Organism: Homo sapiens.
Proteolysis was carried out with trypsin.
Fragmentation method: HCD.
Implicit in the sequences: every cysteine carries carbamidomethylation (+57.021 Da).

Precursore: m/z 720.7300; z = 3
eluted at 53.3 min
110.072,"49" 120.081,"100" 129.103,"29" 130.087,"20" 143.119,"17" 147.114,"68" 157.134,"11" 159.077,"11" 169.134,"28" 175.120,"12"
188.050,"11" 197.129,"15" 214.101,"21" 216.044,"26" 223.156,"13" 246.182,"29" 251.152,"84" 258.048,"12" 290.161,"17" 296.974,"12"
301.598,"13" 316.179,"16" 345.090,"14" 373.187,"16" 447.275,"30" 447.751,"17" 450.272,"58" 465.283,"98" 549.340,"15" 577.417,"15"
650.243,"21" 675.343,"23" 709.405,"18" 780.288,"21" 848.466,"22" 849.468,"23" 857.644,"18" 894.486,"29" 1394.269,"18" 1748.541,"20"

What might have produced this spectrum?
- HLTLPFQGIGTFGNQVGFVK | 99%

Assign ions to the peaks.
147.114 is y1 | 246.182 is y2 | 197.129 is y3^2+ | 450.272 is y4 | 549.340 is y5 | 848.466 is y8 | 251.152 is b2 | 465.283 is b4 | 709.405 is b6 | 894.486 is b8 | 447.751 is b8^2+ | 129.103 is y1-H2O | 130.087 is y1-NH3 | 447.275 is b4-H2O | 223.156 is a2 | 159.077 is internal GT | 373.187 is internal PFQ | 110.072 is imm H | 120.081 is imm F | 849.468 is y8 isotope

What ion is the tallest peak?
m/z 120.081 represents imm F, namely the immonium ion of phenylalanine.

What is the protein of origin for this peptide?
A-kinase anchor protein 7 isoform gamma (AKAP7, Q9P0M2), residues 163 to 182.